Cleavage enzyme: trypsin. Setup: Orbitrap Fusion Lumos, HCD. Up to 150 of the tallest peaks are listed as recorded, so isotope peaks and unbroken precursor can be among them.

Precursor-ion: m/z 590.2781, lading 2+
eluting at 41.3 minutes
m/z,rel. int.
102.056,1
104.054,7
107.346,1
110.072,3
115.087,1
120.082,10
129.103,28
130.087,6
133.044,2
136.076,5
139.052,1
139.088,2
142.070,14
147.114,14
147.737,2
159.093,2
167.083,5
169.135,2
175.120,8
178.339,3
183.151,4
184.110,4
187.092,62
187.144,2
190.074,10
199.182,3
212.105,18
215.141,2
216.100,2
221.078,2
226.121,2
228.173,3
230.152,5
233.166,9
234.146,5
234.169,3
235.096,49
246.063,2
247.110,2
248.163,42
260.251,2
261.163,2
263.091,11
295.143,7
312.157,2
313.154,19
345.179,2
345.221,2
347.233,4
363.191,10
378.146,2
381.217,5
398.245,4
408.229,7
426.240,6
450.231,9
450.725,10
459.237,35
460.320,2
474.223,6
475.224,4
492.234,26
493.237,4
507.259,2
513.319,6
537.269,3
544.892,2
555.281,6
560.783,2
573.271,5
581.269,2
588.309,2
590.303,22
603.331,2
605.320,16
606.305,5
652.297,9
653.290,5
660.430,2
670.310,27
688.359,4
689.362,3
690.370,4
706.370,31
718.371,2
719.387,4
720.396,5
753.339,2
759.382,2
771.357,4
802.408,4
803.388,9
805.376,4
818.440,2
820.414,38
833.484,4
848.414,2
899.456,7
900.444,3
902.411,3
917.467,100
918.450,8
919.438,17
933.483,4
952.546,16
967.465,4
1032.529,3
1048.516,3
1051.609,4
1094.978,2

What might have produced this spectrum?
  MMPNTIEDTK	confident

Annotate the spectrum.
m/z 917.467: y8
m/z 235.096: a2
m/z 248.163: y2
m/z 820.414: y7
m/z 459.237: y8 2+
m/z 706.370: y6
m/z 129.103: y1-H2O
m/z 670.310: b6-H2O
m/z 492.234: y4
m/z 313.154: int. PNT
m/z 212.105: int. PN
m/z 605.320: y5
m/z 147.114: y1
m/z 263.091: b2
m/z 450.725: y8-NH3 2+
m/z 363.191: y3
m/z 450.231: y8-H2O 2+
m/z 803.388: y7-NH3
m/z 295.143: int. PNT-H2O
m/z 104.054: M immonium
m/z 899.456: y8-H2O
m/z 426.240: int. PNTI
m/z 130.087: y1-NH3
m/z 474.223: y4-H2O
m/z 555.281: int. PNTIE
m/z 230.152: y2-H2O
m/z 802.408: y7-H2O
m/z 184.110: int. PN-CO
m/z 688.359: y6-H2O
m/z 493.237: y4 iso1
m/z 900.444: y8-NH3
m/z 1048.516: y9
m/z 689.362: y6-H2O iso1
m/z 215.141: int. TI
m/z 187.144: int. TI-CO
m/z 216.100: int. NT
m/z 581.269: p-H2O 2+
m/z 345.179: y3-H2O
m/z 102.056: E immonium

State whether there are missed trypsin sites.
No, none.

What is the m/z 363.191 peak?
The ion y3 accounts for m/z 363.191: the last 3 residues (DTK), charge 1+.

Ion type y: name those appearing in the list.
y1, y2, y3, y4, y5, y6, y7, y8 and y9.